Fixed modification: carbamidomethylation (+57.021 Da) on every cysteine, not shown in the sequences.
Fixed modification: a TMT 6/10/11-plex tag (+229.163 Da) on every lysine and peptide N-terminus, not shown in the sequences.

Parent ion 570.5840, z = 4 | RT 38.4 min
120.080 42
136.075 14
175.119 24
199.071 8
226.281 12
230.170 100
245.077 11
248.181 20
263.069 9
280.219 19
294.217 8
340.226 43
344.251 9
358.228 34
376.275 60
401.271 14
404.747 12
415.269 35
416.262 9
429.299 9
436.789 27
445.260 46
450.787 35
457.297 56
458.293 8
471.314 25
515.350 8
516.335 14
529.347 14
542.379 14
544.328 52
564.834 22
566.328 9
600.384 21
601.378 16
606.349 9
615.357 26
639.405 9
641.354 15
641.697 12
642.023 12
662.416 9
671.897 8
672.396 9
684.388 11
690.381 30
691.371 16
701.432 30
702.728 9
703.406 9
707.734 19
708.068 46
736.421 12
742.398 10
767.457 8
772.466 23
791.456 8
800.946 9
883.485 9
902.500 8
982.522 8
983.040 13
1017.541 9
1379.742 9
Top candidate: KQNAPMTLEEFRK
Confidence in the match: very high, 99%
Competing matches: none
Elemental formula: C93[13C]12H174N23[15N]3O27S
Mass error: -0.3 ppm
Share of listed intensity explained: 40%
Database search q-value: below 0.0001
Source protein: Golgi-specific brefeldin A-resistance guanine nucleotide exchange factor 1 (GBF1, Q92538)
Protein's organism: Homo sapiens
Observed mass: 2278.307 Da
Residues whose order the peaks leave open: Q2-N3, P5-M6, F11-R12
Peak assignments:
  120.080 Imm-F
  230.170 whole tag
  294.217 b1++
  340.226 y3++
  376.275 y1
  404.747 y4++
  415.269 b3++
  450.787 b4++
  515.350 y2-NH3
  564.834 b6++
  566.328 precursor-NH3++++
  606.349 b7-H2O++
  615.357 b7++
  662.416 y3-NH3
  671.897 b8++
  672.396 b8++ isotope
  690.381 y9++
  736.421 b9++
  791.456 y4-NH3
  800.946 b10++
  1379.742 y9

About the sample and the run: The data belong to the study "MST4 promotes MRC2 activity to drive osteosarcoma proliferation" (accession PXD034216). Sample from Homo sapiens. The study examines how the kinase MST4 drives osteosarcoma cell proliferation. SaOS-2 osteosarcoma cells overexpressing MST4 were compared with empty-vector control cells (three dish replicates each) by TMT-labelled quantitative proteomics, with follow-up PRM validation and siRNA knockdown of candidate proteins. Sample details: strain: SaOS-2; material: osteosarcoma cells; tmt mix: MST4 overexpression and empty vector control, three replicates each. Peptides were generated by digestion with trypsin. Acquisition details: instrument Orbitrap Fusion, fragmentation HCD.